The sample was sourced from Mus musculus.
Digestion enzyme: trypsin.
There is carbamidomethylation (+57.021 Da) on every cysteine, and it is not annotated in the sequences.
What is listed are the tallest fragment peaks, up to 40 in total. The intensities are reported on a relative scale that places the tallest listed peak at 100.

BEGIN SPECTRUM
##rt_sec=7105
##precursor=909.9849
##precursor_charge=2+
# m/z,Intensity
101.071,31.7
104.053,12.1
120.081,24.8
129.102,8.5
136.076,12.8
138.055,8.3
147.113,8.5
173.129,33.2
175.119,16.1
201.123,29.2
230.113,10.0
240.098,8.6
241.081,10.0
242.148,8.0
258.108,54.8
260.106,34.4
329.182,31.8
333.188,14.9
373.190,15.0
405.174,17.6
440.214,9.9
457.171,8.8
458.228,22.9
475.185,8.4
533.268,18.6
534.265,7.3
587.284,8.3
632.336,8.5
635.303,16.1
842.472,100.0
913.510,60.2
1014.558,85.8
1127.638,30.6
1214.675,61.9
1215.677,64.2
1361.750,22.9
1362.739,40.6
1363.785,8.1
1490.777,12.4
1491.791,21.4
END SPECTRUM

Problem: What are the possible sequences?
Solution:
  SIQEFSLTAPLVAESAR	near certain

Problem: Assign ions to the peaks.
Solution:
imm(Q): 101.071
imm(F): 120.081
a2: 173.129
y1: 175.119
b2: 201.123
int QE-CO: 230.113
int QE-H2O: 240.098
int IQ: 242.148
int QE: 258.108
b3: 329.182
y3: 333.188
int QEF: 405.174
b4-H2O: 440.214
b4: 458.228
y5: 533.268
b5-H2O: 587.284
y6: 632.336
y8: 842.472
y9: 913.510
y10: 1014.558
y11: 1127.638
y12: 1214.675
y12 iso1: 1215.677
y13: 1361.750
y14: 1490.777
y14 iso1: 1491.791

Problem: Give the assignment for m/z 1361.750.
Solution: The annotation at m/z 1361.750 is y13, which stands for the last 13 residues (FSLTAPLVAESAR), charge 1+.

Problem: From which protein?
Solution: Platelet glycoprotein Ib beta chain (Gp1bb, P56400), residues 186 to 202.

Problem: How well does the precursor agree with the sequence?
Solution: Calculated m/z 909.9834 implies an error of +1.6 ppm.